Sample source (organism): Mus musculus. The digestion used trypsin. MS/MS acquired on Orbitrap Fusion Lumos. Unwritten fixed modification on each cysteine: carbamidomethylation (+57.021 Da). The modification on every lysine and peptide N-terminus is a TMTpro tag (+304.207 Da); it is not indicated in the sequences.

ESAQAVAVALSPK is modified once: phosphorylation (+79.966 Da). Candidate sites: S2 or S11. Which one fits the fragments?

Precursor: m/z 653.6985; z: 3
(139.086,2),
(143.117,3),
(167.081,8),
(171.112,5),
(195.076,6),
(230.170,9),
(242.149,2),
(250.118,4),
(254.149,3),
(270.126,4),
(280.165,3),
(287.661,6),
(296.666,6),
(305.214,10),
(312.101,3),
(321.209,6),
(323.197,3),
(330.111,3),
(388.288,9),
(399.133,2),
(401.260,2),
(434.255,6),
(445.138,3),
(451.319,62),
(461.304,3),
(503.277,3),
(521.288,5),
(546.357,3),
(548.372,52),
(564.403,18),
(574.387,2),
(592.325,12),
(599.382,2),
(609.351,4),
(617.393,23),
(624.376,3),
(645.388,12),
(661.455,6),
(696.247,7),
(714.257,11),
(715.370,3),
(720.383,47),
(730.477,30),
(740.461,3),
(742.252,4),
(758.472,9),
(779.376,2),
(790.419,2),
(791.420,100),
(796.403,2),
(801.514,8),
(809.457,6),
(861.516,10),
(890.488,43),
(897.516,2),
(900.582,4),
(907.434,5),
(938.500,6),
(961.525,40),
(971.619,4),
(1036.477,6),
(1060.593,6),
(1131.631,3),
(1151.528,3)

b(4) at 720.383, b(5) at 791.420 and b(6) at 890.488 can be matched with the modification on S11, but not with it on S2. The modification resides on S11; written in full, ESAQAVAVALS[Phospho]PK.

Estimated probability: 0.99
Assigned peaks: {"b(5)": 791.420, "y(1)": 451.319, "y(2)": 548.372, "b(4)": 720.383, "b(6)": 890.488, "b(7)": 961.525, "y(4)-H3PO4": 730.477, "y(3)-H3PO4": 617.393, "b(3)": 592.325, "whole tag": 305.214, "y(5)-H3PO4": 801.514, "b(8)": 1060.593, "b(1)": 434.255, "b(2)": 521.288, "int(AV)": 171.112, "y(7)-H3PO4": 971.619, "y(6)-H3PO4": 900.582, "b(2)-H2O": 503.277, "b(9)": 1131.631, "int(AV-CO)": 143.117, "y(3)": 715.370, "int(AVA)": 242.149, "y(5)-H3PO4++": 401.260}